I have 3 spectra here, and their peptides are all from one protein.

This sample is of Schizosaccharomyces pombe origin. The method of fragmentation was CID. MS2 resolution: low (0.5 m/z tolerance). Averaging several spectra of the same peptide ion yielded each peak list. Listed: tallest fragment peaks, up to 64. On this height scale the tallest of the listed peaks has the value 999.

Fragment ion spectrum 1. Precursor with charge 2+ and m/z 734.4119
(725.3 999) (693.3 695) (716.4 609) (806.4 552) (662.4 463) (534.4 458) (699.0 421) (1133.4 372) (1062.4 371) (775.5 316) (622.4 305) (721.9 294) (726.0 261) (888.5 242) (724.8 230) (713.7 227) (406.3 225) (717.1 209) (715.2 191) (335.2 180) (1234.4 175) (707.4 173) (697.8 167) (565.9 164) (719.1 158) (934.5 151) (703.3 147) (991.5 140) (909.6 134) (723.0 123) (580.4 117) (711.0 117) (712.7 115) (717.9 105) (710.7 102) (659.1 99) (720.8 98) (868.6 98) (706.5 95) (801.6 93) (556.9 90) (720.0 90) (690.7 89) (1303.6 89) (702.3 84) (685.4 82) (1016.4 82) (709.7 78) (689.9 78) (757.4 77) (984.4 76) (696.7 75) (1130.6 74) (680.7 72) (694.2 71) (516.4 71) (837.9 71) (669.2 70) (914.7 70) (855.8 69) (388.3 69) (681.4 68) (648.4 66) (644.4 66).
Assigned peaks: 725.3 -> prec-H2O(2+), 693.3 -> b7, 806.4 -> b8, 662.4 -> y7, 534.4 -> y6, 1133.4 -> b12, 1062.4 -> b11, 775.5 -> y8, 622.4 -> y13(2+), 888.5 -> y9, 406.3 -> y4, 335.2 -> y3, 565.9 -> y12(2+), 934.5 -> b9, 991.5 -> b10, 580.4 -> b6, 1303.6 -> b14-H2O, 1016.4 -> y10, 757.4 -> y8-H2O, 1130.6 -> y12, 694.2 -> b7 M+1, 516.4 -> y6-H2O, 644.4 -> y7-H2O
Best candidate: E(-18.01)LLGGQLLQGAATSK
Chance of being right: 0.99

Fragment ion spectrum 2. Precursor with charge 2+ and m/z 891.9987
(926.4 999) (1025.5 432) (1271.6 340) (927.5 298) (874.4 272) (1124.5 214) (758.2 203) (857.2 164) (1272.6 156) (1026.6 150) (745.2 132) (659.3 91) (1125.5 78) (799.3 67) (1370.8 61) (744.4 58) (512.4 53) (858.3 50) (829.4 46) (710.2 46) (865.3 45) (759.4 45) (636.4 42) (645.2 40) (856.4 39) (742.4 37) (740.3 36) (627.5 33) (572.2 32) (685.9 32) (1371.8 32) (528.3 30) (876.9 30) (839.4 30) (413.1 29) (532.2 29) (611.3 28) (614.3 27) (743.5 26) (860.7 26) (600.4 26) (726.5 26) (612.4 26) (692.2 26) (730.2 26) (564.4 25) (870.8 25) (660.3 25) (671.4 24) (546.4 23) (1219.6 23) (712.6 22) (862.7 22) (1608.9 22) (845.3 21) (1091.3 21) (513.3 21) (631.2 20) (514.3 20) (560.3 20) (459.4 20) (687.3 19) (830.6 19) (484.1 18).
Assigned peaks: 926.4 -> y7, 1025.5 -> y8, 1271.6 -> y10, 927.5 -> y7 M+1, 1124.5 -> y9, 758.2 -> b7, 1272.6 -> y10 M+1, 1026.6 -> y8 M+1, 659.3 -> b6, 1125.5 -> y9 M+1, 1370.8 -> y11, 829.4 -> y6, 636.4 -> y10(2+), 856.4 -> y14(2+), 742.4 -> y12(2+), 685.9 -> y11(2+), 1371.8 -> y11 M+1, 839.4 -> b8-H2O, 413.1 -> b4, 692.2 -> y5, 660.3 -> b6 M+1, 1219.6 -> b11, 1608.9 -> b14, 830.6 -> y6 M+1
Best candidate: ADILVFVVPHQFIER
Chance of being right: 0.99

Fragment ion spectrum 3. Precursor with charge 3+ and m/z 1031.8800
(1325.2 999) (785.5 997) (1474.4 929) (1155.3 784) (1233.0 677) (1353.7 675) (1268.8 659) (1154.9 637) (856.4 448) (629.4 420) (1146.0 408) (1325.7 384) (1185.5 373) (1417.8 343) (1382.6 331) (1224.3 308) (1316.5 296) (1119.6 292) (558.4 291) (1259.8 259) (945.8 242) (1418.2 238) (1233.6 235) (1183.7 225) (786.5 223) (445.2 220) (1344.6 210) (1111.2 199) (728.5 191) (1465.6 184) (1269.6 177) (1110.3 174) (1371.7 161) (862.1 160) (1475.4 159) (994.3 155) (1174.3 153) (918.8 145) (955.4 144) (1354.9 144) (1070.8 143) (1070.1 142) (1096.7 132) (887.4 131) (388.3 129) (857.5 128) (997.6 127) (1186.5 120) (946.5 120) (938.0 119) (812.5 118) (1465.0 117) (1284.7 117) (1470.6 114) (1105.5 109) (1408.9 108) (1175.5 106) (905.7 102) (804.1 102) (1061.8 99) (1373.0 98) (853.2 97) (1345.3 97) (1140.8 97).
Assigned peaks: 1325.2 -> b25(2+), 785.5 -> y9, 1474.4 -> b29(2+), 1155.3 -> b21(2+), 1233.0 -> b23(2+), 1353.7 -> b26(2+), 1268.8 -> b24(2+), 856.4 -> y10 or b8-H2O, 629.4 -> y7, 1185.5 -> y13, 1417.8 -> b28(2+), 1382.6 -> b27(2+), 1224.3 -> b23-H2O(2+), 1119.6 -> b20(2+), 558.4 -> y6, 1259.8 -> b24-H2O(2+), 1183.7 -> b22(2+), 786.5 -> y9 M+1, 445.2 -> y5, 728.5 -> y8, 1371.7 -> y15, 862.1 -> b15(2+), 1070.1 -> b19(2+), 388.3 -> y4, 1186.5 -> y13 M+1, 812.5 -> b14(2+), 1284.7 -> y14, 1408.9 -> b28-H2O(2+), 905.7 -> b16(2+)
Best candidate: EQIAAVFDRPYFSVVSVDDVAGVALGGALK
Chance of being right: 0.99

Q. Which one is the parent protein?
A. Glycerol-3-phosphate dehydrogenase [NAD(+)] 1 (gpd1, P21696).

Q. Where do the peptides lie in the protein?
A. ADILVFVVPHQFIER (110-124), EQIAAVFDRPYFSVVSVDDVAGVALGGALK (203-232), ELLGGQLLQGAATSK (317-331).

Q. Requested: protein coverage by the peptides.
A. Coverage = 60/385 residues = 16%.